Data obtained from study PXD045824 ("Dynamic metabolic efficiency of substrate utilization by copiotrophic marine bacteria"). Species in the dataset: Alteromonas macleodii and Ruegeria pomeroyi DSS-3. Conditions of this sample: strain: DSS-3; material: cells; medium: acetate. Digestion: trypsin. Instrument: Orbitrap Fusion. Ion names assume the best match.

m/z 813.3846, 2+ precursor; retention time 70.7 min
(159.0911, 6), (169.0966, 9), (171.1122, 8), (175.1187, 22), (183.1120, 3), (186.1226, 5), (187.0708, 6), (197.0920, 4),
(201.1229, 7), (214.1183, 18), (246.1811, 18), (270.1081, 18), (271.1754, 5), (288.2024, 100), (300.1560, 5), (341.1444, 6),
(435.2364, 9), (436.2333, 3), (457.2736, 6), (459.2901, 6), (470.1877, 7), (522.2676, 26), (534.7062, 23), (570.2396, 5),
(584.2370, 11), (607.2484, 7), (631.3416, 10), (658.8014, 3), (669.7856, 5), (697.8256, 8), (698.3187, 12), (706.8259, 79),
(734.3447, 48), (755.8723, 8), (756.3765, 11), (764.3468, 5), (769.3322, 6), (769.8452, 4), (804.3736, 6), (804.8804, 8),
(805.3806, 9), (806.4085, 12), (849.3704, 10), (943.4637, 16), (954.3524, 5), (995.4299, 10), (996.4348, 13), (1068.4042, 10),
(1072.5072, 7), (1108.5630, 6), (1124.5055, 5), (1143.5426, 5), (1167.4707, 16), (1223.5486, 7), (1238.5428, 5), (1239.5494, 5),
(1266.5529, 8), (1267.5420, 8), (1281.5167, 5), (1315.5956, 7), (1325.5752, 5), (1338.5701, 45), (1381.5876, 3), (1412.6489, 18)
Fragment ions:
- y2 +VK, 246.1811
- y4 +NV, 459.2901
- y7 +SME, 806.4085
- y8 +H, 943.4637
- y9 +E, 1072.5072
- y10 +A, 1143.5426
- y12 +GD, 1315.5956
- y13 +P, 1412.6489
- y13²⁺, 706.8259
- b2 +VN, 214.1183
- b11, 1167.4707
- b11²⁺, 584.2370
- b12 +N, 1281.5167
- y13-H2O²⁺, 697.8256
- y13-NH3²⁺, 698.3187
- b2-NH3, 197.0920
- a2, 186.1226
- precursor-H2O²⁺, 804.3736
- int PGD, 270.1081
- int PGDA, 341.1444
- int PGDAE, 470.1877
- int PGDAEH, 607.2484
- precursor-H2O²⁺ iso1, 804.8804
- precursor-H2O²⁺ iso2, 805.3806
Candidate: VNPGDAEHSMENVVK
Reliability: 99%
Modifications: none | Formula: C67H108N20O25S | Calculated monoisotopic mass: 1624.7515 Da | Mass error: +1.9 ppm | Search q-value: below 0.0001 | Source protein: UDP-glucose/GDP-mannose dehydrogenase family protein (SPO0556, Q5LVY8) | Taxon: Ruegeria pomeroyi | Observed mass: 1624.755 Da